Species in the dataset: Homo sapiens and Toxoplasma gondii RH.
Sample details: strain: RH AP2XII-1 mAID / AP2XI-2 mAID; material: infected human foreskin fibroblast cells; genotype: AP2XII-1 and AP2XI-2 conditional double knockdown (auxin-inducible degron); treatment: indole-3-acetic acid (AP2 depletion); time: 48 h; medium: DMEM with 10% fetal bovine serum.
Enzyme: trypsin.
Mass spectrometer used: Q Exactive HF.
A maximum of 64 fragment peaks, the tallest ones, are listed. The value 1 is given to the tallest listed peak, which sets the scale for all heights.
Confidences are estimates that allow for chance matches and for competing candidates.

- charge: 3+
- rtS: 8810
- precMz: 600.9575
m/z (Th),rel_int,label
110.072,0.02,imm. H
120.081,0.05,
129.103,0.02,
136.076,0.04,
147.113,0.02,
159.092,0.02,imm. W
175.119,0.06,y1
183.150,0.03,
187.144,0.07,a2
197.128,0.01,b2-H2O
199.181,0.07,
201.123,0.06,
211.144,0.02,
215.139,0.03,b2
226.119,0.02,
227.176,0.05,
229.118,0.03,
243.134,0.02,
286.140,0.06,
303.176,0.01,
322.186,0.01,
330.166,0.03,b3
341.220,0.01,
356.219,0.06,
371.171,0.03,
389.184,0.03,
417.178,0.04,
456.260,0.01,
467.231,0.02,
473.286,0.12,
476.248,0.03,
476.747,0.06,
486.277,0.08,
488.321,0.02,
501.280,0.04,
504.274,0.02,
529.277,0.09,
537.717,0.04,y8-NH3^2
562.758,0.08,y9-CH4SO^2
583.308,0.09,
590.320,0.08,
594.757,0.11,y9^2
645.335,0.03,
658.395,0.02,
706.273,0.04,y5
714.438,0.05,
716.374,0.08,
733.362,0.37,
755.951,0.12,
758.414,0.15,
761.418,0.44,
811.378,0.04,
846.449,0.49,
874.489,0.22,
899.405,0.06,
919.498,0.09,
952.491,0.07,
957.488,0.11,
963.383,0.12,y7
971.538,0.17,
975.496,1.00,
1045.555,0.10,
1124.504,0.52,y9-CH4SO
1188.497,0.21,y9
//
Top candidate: TIDIGIPQWAM[+15.9949]HSC[+57.0215]R
Posterior probability: 90%
Further peaks fit a co-eluting peptide: LLELMEGIQR, 2+, precursor 601.34. Ions: b2 227.176, y2 303.176, b3 356.219, y4 473.286, y6 733.362, y7 846.449, y8 975.496